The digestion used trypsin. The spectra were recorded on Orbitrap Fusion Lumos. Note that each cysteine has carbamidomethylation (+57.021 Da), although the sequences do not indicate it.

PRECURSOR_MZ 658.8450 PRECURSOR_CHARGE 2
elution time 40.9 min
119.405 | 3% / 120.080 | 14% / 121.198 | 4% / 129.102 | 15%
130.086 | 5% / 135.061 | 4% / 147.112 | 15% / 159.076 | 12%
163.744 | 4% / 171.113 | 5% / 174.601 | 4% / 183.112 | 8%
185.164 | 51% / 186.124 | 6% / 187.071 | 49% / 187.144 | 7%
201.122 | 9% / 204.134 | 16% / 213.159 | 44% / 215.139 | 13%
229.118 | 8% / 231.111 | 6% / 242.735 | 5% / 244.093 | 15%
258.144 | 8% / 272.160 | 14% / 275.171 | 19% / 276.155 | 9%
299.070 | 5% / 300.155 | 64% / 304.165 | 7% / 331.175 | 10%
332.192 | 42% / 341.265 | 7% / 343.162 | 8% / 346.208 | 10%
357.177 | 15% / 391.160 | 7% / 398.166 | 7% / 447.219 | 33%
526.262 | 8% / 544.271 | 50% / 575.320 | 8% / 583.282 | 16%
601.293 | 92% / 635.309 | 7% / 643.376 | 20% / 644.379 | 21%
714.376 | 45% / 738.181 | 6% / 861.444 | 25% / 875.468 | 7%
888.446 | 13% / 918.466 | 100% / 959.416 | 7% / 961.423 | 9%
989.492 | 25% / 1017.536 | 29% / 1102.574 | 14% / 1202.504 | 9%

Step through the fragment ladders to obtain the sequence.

The precursor is at m/z 658.8450, its charge is 2+, and its neutral mass is 1315.675 Da.

y ladder as read from the C-terminus, with water plus a proton (19.018) as the base:
y1 147.112: +128.094 = K
y2 204.134: +57.022 = G
y3 275.171: +71.037 = A
y4 332.192: +57.021 = G
y5 447.219: +115.027 = maybe D
y6 544.271: +97.052 = P
y7 601.293: +57.022 = G
y8 714.376: +113.083 = L/I
y9 861.444: +147.068 = F
y10 918.466: +57.022 = G
y11 1017.536: +99.070 = V
From the last y ion up to MH+: 299.15 = maybe L/I + W; order not shown

The b-ion series, read from the N-terminus, with a start of 1.007 (one proton):
b? 187.071: +186.064 = maybe W, or A + D, or E + G; order not shown
b? 300.155: +113.084 = L/I

Together the steps give [186.064 Da]LVGFLGP[115.027 Da]GAGK, with each open stretch written as its mass. L is written for L/I.

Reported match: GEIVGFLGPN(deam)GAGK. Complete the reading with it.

GE accounts for the 186.064 gap (calc. 186.064).
N(deam) accounts for the 115.027 gap (calc. 115.027).
Peptide mass: 1315.677 Da (calculated).

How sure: very strong, 99%
Fragment ions: y10 918.466, y7 601.293, b3 300.155, IV-CO internal 185.164, y6 544.271, b2 187.071, y8 714.376, IV internal 213.159, y4 332.192, y5 447.219, y11 1017.536, y9 861.444, y3 275.171, y2 204.134, N(deam)GA internal 244.093, y1 147.112, y1-H2O 129.102, F immonium 120.080, a3 272.160, a2 159.076, y3-NH3 258.144, VGF internal 304.165, PN(deam)GAG internal 398.166, y2-H2O 186.124, y1-NH3 130.086, LG internal 171.113